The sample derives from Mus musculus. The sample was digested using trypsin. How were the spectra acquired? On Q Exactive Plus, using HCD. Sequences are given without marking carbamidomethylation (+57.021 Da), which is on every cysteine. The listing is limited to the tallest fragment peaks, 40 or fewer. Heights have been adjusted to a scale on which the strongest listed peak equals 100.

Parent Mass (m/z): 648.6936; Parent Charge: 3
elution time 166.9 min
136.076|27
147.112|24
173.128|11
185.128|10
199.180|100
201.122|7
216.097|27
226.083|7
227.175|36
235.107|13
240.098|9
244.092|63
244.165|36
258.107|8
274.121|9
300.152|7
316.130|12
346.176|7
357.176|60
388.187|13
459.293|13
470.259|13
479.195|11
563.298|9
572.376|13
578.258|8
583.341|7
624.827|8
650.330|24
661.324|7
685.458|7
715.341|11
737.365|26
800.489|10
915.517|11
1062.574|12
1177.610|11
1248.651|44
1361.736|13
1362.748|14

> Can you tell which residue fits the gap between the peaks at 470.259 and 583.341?
Taking the difference yields 113.082, in agreement with leucine or isoleucine (L/I), residue mass 113.084.

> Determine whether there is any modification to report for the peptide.
The answer is no.

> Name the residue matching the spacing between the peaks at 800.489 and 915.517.
Spacing 115.028 -> aspartate (D), residue mass 115.027.

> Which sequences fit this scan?
1. LLNEIIADFDDLLSKPK, confident, 99%

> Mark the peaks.
147.11 (y1); 244.17 (y2); 459.29 (y4); 572.38 (y5); 685.46 (y6); 800.49 (y7); 915.52 (y8); 1062.57 (y9); 1177.61 (y10); 1248.65 (y11); 624.83 (y11++); 1361.74 (y12); 227.18 (b2); 470.26 (b4); 583.34 (b5); 199.18 (a2); 173.13 (internal-LS-CO); 185.13 (internal-IA); 201.12 (internal-LS); 216.10 (internal-NE-CO); 226.08 (internal-NE-H2O); 244.09 (internal-NE); 357.18 (internal-LNE); 1362.75 (y12 M+1)

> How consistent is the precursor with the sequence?
The expected m/z is 648.6945, making the error -1.3 ppm.

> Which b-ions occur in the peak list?
b2, b4 and b5.